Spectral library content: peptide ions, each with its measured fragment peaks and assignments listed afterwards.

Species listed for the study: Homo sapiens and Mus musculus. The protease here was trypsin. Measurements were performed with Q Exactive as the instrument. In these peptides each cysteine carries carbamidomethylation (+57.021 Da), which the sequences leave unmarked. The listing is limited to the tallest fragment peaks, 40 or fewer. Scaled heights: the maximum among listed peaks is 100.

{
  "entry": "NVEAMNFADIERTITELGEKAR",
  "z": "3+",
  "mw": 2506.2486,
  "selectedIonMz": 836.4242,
  "mz_array": [173.13,175.12,178.05,186.12,187.14,195.01,200.14,201.12,203.02,214.12,228.13,284.12,343.16,357.03,414.20,486.29,560.31,758.43,815.94,816.44,851.46,903.49,919.42,924.99,973.51,982.02,1038.49,1039.49,1047.53,1075.04,1083.05,1109.53,1110.52,1138.56,1139.07,1147.57,1149.06,1153.58,1202.09,1202.61],
  "intensity_array": [6.1,8.6,5.4,90.4,18.3,5.2,5.9,6.0,29.6,40.5,7.0,7.1,23.2,5.9,12.7,7.4,5.3,21.0,6.3,9.2,22.0,12.0,5.5,24.9,5.1,40.0,11.6,14.6,44.2,5.4,50.3,8.9,5.9,13.0,23.6,100.0,11.3,5.5,7.9,17.1],
  "ann": ["","y1","","a2","","","KA internal","","","b2","","","b3","","b4","","y5","y13(2+)","y14(2+)","y14(2+)+i","y15(2+)","y8","","y16(2+)","","y17(2+)","","","y18(2+)","","y19(2+)","","","y20-H2O(2+)","y20-NH3(2+)","y20(2+)","","","",""]
}
P(correct): 0.99

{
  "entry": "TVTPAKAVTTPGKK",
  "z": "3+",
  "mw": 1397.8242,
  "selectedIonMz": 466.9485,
  "mz_array": [101.07,102.06,110.07,128.11,129.10,130.09,147.11,154.64,171.11,173.13,175.12,186.12,199.11,200.14,201.12,215.14,236.03,270.15,283.18,297.19,338.18,340.90,341.15,398.24,419.25,429.28,512.29,519.26,540.32,549.34,562.43,590.86,599.86,611.34,631.38,690.33,730.44,733.35,801.48,929.57],
  "intensity_array": [11.2,7.9,4.8,4.9,100.0,4.4,9.4,3.9,4.2,94.7,7.9,4.6,8.4,5.9,34.1,5.0,4.7,7.4,10.7,4.3,9.1,5.0,8.2,6.4,9.7,16.7,7.0,5.2,3.9,21.9,3.9,6.2,35.8,5.4,7.9,4.5,8.0,5.2,15.7,4.6],
  "ann": ["","","","","y1-H2O","y1-NH3","y1","","AV internal","a2","","GK internal","TP internal","AK internal","b2","y4(2+)","","TPA internal","PGK internal","PAK internal","","","","TPAK internal","","y4","","","y11-H2O(2+)","y11(2+)","","y12-H2O(2+)","y12(2+)","","y6","","y7","","y8","y9"]
}
P(correct): 0.99